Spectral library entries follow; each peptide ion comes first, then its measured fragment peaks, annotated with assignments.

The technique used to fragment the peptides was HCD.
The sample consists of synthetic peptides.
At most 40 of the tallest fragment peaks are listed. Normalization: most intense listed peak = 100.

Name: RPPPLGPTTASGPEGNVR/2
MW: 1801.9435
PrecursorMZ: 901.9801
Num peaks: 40
157.108 12 y1-H2O
175.118 25 y1
227.102 7 internal-PE
237.135 14 b2-NH3
253.546 7
254.161 7 b2
428.222 7 y4-NH3
445.252 25 y4
483.589 7
500.464 7
611.314 7
643.512 7
691.993 7
775.394 33 y16++
775.910 23
815.402 9 y8
823.939 9 y17++
824.430 12
872.967 10
879.962 9
884.945 8
892.971 32 p-H2O++
893.469 100 p-NH3++
917.516 9 b9
1028.358 7
1047.590 7
1132.620 16 b12
1133.606 8
1242.602 7 y13
1244.021 7
1303.979 7
1330.714 8
1331.750 8
1359.733 7
1452.756 14 y15
1549.809 9 y16
1600.877 9
1647.855 11
1654.789 7
1723.851 8
Conf.: 0.99